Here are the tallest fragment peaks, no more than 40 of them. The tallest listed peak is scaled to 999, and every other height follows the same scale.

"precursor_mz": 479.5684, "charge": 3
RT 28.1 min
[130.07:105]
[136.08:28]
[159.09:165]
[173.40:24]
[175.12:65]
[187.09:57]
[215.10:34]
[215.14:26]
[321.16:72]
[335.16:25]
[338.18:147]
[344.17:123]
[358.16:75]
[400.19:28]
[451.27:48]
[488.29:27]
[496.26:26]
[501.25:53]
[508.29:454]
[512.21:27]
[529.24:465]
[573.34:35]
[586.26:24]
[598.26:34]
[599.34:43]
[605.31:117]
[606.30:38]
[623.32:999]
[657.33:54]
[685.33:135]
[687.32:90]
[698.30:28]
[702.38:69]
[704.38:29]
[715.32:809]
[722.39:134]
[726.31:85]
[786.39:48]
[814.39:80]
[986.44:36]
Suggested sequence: NREEWVDGIYR
Estimated probability: 0.99
Molecular formula: C63H93N19O20
Precursor error: -0.7 ppm
Bond coverage: 8 of 10
Fragment matches: y(1) 175.12 | y(2) 338.18 | y(3) 451.27 | y(4) 508.29 | y(5) 623.32 | y(6) 722.39 | b(3) 400.19 | b(4) 529.24 | b(5) 715.32 | b(5) 2+ 358.16 | b(6) 814.39 | b(8) 986.44 | y(2)-NH3 321.16 | y(5)-H2O 605.31 | y(6)-H2O 704.38 | b(4)-NH3 512.21 | a(4) 501.25 | a(5) 687.32 | a(6) 786.39 | int. VD 215.10 | immonium Y 136.08 | immonium W 159.09

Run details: The sample material stems from Ferrimicrobium acidiphilum DSM 19497. Sample details: strain: DSM 19497; material: cells. The digest was prepared with trypsin. Spectra were acquired by HCD fragmentation; the instrument was Orbitrap Fusion.